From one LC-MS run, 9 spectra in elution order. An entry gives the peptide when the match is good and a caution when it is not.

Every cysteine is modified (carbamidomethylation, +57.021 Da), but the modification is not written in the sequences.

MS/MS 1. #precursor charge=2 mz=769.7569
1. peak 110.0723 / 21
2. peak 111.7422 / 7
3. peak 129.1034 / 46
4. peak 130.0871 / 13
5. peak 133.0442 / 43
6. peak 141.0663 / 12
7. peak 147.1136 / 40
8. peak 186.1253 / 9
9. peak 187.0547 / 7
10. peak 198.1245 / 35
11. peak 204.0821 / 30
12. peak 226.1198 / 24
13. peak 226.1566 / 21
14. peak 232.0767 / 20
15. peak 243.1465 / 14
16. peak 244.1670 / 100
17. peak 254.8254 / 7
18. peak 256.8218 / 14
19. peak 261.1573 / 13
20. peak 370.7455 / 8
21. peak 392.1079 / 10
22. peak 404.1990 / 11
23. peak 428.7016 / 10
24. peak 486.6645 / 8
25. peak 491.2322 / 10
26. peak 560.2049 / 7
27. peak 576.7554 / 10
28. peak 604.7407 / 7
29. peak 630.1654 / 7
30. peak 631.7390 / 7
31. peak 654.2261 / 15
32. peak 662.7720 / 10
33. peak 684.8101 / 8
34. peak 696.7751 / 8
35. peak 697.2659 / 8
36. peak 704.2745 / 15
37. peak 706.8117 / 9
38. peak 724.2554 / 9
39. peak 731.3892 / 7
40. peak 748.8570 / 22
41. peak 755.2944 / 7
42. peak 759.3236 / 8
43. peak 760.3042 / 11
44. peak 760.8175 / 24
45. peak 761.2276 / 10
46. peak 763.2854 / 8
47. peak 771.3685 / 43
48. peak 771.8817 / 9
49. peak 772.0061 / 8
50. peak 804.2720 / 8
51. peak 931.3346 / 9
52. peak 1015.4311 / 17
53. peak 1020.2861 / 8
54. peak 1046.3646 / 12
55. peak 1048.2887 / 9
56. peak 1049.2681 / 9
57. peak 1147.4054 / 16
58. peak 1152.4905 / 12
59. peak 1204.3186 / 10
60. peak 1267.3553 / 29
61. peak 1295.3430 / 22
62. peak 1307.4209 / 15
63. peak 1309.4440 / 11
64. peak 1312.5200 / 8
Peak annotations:
244.17 → y2
129.10 → y1-18
133.04 → a1
147.11 → y1
204.08 → a2
1267.36 → a10
1295.34 → b10
226.16 → y2-18
232.08 → b2
1147.41 → y9
1307.42 → y10
654.23 → y10^2
130.09 → y1-17
1046.36 → y8
404.20 → y3
491.23 → y4
392.11 → b3
1048.29 → b8
931.33 → y7
1020.29 → a8
Plausible peptides:
  CACTDCEESCPK plus a sodium ion in place of a proton (+21.982 Da), site not determined (90%)
Organism: Candida albicans

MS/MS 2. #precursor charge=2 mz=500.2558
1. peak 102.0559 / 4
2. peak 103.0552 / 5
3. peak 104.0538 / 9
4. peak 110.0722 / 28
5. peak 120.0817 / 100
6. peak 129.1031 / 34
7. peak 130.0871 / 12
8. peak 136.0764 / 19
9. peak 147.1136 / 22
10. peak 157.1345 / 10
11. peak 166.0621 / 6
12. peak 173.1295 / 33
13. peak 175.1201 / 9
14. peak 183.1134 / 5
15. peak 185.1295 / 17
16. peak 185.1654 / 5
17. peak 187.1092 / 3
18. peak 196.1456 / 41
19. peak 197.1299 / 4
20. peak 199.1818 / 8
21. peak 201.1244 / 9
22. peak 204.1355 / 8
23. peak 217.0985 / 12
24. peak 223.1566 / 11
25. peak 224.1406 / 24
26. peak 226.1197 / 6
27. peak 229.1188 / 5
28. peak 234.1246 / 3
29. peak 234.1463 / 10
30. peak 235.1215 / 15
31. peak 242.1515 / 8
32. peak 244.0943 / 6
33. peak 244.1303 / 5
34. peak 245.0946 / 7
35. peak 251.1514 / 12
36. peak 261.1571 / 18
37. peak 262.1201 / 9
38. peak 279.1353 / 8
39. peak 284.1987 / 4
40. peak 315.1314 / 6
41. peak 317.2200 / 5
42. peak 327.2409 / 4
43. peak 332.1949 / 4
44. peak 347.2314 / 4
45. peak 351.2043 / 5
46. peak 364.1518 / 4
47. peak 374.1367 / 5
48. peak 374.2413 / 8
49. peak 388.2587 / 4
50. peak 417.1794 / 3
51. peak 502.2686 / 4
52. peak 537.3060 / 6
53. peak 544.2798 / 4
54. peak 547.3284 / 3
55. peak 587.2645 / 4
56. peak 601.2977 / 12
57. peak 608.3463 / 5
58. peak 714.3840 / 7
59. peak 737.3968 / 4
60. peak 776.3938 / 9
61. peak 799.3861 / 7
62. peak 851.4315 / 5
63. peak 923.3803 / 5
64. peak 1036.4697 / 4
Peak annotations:
120.08 → imm F
129.10 → y1-18
147.11 → y1
136.08 → imm Y
261.16 → y2
130.09 → y1-17
262.12 → b2
374.24 → y3
245.09 → b2-17
537.31 → y4
315.13 → internal NEA
374.14 → b3-17
608.35 → y5
244.13 → y2-17
851.43 → y7
102.06 → imm E
364.15 → internal EAY
234.12 → a2
Plausible peptides:
  FNEAYLNK picked at isotope +1 (99%)
PTMs: none
Explained intensity: 40%
Organism: Candida albicans

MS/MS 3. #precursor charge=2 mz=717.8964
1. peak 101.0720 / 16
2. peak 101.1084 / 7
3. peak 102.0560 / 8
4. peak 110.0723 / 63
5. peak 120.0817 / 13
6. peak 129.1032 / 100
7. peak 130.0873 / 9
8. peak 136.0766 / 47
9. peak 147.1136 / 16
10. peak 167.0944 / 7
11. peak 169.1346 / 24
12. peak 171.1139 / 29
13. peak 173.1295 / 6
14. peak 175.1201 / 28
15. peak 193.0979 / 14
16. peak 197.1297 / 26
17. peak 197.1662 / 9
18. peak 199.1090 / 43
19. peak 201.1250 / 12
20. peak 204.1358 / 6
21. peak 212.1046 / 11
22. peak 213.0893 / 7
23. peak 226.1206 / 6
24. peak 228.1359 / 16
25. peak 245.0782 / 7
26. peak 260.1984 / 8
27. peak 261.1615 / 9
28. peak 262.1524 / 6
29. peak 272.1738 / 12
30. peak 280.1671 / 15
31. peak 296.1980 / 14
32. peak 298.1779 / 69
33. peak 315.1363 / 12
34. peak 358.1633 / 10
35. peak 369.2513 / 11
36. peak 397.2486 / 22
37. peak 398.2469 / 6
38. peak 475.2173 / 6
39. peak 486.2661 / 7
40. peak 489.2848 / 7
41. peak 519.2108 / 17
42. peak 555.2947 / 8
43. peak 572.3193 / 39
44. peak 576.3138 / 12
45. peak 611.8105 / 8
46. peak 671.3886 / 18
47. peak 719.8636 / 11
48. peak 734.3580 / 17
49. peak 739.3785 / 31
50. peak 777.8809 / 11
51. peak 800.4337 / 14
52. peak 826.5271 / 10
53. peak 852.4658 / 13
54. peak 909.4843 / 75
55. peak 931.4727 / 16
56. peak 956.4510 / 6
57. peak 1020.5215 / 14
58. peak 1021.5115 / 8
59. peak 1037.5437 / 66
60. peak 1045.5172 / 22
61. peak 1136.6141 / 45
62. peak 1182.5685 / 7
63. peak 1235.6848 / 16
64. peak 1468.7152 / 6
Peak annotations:
909.48 → y9
298.18 → b3
1037.54 → y10
136.08 → imm Y
1136.61 → y11
199.11 → b2
739.38 → y7
171.11 → a2
175.12 → y1
197.13 → internal PV
169.13 → internal PV-28
397.25 → b4
101.07 → imm Q
1235.68 → y12
228.14 → internal VQ
280.17 → b3-18
1020.52 → y10-17
296.20 → internal PVV
852.47 → y8
576.31 → y6
369.25 → a4
489.28 → y5
Plausible peptides:
  TPVVQGIYSGSVAR picked at isotope +1 (99%)
PTMs: none
Explained intensity: 52%
Organism: Candida albicans

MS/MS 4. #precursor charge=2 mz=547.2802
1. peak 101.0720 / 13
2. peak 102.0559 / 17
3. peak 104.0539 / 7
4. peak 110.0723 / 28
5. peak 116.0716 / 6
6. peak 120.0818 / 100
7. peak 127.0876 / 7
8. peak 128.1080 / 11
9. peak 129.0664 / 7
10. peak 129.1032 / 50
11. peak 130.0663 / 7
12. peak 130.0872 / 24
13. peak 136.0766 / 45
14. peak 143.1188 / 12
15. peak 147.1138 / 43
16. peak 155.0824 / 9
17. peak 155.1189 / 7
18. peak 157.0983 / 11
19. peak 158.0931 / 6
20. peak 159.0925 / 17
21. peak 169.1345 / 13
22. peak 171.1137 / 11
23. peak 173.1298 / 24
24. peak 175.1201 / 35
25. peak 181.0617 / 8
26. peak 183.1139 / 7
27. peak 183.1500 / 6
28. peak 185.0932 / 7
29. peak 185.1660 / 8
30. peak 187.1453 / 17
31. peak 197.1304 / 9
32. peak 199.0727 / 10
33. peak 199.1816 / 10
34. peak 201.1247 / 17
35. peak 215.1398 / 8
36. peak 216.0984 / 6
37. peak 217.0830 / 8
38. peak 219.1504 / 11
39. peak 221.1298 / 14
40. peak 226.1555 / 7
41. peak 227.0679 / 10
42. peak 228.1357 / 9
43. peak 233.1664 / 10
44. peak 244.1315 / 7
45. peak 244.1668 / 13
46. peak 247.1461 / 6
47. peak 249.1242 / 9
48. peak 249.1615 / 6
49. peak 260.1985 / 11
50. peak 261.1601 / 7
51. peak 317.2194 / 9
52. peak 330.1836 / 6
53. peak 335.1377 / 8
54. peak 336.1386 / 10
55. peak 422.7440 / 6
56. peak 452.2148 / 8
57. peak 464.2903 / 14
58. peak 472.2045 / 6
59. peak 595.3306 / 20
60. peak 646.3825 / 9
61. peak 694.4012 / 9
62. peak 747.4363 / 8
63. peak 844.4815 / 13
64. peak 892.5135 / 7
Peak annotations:
120.08 → imm F
129.10 → y1-18
147.11 → y1
130.09 → y1-17
595.33 → y5
102.06 → a1
464.29 → y4
260.20 → y2
227.07 → b2-18
336.14 → internal MFG
694.40 → y6
317.22 → y3
217.08 → a2
104.05 → imm M
Plausible peptides:
  EDGPVMFGLK picked at isotope +1 (99%)
PTMs: none
Explained intensity: 38%
Organism: Candida albicans

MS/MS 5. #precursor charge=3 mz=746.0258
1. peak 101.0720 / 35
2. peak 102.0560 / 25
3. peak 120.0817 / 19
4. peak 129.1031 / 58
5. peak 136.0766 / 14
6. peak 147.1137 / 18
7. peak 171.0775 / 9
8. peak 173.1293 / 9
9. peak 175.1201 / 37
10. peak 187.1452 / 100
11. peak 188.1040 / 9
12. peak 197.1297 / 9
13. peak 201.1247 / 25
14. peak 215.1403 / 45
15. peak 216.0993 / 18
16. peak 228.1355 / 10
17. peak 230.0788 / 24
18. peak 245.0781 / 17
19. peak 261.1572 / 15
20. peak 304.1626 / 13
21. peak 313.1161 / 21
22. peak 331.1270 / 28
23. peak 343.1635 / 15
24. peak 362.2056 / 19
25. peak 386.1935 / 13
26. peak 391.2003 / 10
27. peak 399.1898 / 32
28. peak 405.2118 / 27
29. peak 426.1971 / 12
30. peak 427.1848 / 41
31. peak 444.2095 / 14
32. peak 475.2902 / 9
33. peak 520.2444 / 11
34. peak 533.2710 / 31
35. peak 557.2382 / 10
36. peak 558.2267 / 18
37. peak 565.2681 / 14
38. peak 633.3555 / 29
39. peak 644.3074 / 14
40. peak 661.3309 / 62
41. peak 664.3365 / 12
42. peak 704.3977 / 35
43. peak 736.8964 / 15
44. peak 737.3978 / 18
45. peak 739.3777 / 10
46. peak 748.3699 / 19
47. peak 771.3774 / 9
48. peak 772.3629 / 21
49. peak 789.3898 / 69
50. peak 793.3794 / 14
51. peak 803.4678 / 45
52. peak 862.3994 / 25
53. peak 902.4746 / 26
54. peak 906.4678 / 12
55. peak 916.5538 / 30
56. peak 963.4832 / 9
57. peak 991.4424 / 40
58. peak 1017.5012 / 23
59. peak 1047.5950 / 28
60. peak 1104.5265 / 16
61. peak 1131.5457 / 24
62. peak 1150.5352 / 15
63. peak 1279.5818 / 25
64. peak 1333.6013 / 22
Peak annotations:
789.39 → y6
661.33 → y5
991.44 → b8
175.12 → y1
101.07 → imm Q
533.27 → y4
405.21 → y3
902.47 → y7
102.06 → imm E
862.40 → b7
1131.55 → y9
1017.50 → y8
1333.60 → b11
772.36 → y6-17
120.08 → imm F
1104.53 → b9
343.16 → internal LND
644.31 → y5-17
304.16 → y2
386.19 → y6-18^2
520.24 → b4
391.20 → b3
771.38 → y6-18
Plausible peptides:
  KFDELNDELNDLQQQTER picked at isotope +1 (99%)
PTMs: none
Explained intensity: 39%
Organism: Candida albicans

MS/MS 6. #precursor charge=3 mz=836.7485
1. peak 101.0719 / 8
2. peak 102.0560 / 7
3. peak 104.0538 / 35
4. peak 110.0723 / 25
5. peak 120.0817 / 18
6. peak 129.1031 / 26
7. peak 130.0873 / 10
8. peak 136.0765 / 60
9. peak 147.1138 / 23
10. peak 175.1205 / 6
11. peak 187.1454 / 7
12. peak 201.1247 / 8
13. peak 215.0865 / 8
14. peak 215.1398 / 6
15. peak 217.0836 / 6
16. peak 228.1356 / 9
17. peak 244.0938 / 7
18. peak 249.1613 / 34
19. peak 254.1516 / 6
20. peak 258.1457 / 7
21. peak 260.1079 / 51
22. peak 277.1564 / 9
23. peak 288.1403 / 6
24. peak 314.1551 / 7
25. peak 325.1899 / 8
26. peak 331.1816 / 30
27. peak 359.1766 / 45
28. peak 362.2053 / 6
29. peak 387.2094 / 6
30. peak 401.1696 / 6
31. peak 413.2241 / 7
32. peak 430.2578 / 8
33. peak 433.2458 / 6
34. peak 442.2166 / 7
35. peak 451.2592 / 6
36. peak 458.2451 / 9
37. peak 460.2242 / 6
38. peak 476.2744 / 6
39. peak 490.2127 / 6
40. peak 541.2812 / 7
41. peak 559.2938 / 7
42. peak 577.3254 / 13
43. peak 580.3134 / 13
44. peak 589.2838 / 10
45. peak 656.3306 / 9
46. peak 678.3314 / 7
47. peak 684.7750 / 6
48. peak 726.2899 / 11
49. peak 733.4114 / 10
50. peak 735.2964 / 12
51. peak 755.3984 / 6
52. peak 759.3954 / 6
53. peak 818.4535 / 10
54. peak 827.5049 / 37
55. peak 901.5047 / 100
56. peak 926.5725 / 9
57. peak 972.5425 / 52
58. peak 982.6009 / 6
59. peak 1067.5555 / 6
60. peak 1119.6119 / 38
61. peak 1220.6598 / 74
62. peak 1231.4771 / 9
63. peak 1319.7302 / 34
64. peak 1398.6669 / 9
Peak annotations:
136.08 → imm Y
827.50 → y8
129.10 → y1-18
110.07 → imm H
147.11 → y1
735.30 → b13^2
726.29 → b13-18^2
130.09 → y1-17
926.57 → y9
1231.48 → b11
101.07 → imm Q
102.06 → a1
258.15 → internal SGI
244.09 → b2
254.15 → internal VPG
684.78 → b12^2
Plausible peptides:
  ENTEGEYSGIEHTIVPGVVQSIK + a sodium ion in place of a proton (+21.982 Da) (site open) (40%)

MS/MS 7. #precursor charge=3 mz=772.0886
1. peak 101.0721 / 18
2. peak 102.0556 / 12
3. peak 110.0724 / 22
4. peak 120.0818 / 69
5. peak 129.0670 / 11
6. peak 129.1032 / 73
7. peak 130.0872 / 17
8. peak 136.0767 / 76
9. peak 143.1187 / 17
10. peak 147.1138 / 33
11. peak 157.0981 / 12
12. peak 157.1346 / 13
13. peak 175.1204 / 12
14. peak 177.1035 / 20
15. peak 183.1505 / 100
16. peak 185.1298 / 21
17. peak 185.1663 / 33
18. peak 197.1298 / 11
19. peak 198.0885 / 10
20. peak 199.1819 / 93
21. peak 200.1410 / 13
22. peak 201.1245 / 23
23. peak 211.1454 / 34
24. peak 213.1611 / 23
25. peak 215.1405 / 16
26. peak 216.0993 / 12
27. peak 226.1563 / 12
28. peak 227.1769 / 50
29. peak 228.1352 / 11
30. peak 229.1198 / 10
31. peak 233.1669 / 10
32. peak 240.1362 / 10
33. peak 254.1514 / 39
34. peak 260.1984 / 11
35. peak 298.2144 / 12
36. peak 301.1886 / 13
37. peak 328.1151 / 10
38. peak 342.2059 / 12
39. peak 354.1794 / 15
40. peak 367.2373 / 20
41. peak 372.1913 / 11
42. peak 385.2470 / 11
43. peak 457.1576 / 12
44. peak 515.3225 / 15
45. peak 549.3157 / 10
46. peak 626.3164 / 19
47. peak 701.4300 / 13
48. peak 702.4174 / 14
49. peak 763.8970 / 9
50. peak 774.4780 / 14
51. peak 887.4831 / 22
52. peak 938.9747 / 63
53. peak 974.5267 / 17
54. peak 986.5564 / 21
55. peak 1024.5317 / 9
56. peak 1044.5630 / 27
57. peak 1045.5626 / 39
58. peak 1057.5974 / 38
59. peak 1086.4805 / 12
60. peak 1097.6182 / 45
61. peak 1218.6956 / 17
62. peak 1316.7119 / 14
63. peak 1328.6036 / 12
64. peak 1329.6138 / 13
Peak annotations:
199.18 → a2
129.10 → y1-18
120.08 → imm F
938.97 → y17^2
227.18 → b2
147.11 → y1
201.12 → y4-17^2
101.07 → imm Q
130.09 → y1-17
457.16 → internal PDDE
102.06 → imm E
260.20 → y2
385.25 → internal LSAL
328.12 → internal PDD
Plausible peptides:
  LLPLPDDEFTKGNVDQLSALK picked at isotope +1 (90%)
PTMs: none
Explained intensity: 33%
Organism: Candida albicans

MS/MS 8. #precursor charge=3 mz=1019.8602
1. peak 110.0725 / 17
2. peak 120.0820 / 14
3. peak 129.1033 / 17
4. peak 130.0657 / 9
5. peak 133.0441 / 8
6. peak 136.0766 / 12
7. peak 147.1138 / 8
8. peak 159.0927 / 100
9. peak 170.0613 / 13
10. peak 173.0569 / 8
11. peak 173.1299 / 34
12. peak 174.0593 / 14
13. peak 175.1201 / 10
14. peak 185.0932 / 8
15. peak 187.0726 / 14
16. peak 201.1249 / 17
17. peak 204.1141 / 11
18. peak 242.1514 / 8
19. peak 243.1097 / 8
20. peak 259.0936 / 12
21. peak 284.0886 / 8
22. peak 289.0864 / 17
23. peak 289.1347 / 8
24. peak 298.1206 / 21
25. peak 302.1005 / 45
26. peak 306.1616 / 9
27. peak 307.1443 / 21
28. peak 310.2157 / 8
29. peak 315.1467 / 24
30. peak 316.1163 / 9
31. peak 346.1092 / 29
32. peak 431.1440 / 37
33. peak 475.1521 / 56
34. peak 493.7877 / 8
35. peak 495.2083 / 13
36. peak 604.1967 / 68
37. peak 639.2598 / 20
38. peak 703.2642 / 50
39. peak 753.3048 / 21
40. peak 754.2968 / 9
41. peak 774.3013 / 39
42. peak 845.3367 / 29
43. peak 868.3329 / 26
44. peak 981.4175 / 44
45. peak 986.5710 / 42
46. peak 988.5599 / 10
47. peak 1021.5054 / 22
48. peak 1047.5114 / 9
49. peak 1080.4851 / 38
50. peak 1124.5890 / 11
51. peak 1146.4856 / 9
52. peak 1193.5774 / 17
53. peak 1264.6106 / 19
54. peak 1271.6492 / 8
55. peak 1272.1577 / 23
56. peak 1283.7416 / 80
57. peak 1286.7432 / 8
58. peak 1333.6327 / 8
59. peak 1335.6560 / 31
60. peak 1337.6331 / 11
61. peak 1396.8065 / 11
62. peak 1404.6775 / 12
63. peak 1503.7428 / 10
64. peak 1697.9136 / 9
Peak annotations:
159.09 → imm W
1283.74 → y12
986.57 → y9
173.13 → a2
1272.16 → y22^2 isotope
110.07 → imm H
201.12 → b2
136.08 → imm Y
175.12 → y1
493.79 → y9^2
1271.65 → y22^2
133.04 → imm C(cam)
Plausible peptides:
  SIWQSEIENCIHYIPSLPATTTLLNR picked at isotope +1 (70%)
  SIWQSEIEN(deam)CIHYIPSLPATTTLLNR (10%)

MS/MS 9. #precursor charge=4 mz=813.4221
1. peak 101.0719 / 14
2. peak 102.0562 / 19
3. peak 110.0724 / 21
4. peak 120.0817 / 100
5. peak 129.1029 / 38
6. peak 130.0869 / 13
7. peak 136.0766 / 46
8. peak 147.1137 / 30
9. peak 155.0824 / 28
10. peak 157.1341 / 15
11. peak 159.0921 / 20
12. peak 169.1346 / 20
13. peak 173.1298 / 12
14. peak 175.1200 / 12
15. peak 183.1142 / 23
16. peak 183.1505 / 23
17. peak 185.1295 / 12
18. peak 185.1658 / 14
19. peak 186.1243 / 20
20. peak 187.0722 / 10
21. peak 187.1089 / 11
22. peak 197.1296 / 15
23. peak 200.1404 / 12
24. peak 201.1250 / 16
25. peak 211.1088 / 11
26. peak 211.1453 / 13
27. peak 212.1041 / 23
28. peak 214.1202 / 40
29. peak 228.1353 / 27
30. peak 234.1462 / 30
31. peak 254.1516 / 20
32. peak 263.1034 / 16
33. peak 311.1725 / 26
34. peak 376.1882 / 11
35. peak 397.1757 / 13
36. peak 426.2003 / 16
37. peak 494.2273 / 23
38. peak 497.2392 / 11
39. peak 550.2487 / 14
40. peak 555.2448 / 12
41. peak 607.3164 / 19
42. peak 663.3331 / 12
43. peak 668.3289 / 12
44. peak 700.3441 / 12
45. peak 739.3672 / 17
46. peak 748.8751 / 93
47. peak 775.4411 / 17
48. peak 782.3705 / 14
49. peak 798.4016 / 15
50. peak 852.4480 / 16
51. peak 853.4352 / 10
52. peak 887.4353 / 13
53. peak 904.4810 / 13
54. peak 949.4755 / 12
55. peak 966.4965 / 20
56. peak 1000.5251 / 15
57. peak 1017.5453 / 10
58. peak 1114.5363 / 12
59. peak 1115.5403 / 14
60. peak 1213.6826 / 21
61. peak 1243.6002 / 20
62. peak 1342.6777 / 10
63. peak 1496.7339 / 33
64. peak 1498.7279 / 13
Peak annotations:
120.08 → imm F
748.88 → y15^2
214.12 → internal NV
129.10 → y1-18
1496.73 → y15
147.11 → y1
234.15 → y2
155.08 → internal PG
228.14 → b2
311.17 → internal PNV
212.10 → internal NP
183.11 → internal LS-18
110.07 → imm H
169.13 → internal VP-28
1243.60 → y12
186.12 → internal NV-28
966.50 → b9
254.15 → internal VPG
102.06 → imm E
201.13 → internal LS
263.10 → internal FD
426.20 → internal PNVD
798.40 → y16^2
197.13 → internal VP
1000.53 → y9
157.13 → internal LA-28
1115.54 → y10
550.25 → y5
782.37 → b7
887.44 → y8
130.09 → y1-17
200.14 → a2
173.13 → internal LS-28
185.13 → internal LA
555.24 → internal PNVDE
663.33 → y6
949.48 → b9-17
668.33 → internal PNVDEL
700.34 → y14^2
211.11 → b2-17
497.24 → internal PGVGAD
376.19 → internal LFD
1342.68 → y13
187.07 → internal AD
Plausible peptides:
  LNPNVDELALFDVVNVPGVGADLSHINSDSK picked at isotope +2 (95%)
PTMs: none
Explained intensity: 74%
Organism: Candida albicans

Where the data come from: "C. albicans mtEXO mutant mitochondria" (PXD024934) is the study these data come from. Organism(s): Candida albicans. Proteolysis was carried out with trypsin. Precursors were fragmented using HCD; instrument: LTQ Orbitrap Elite.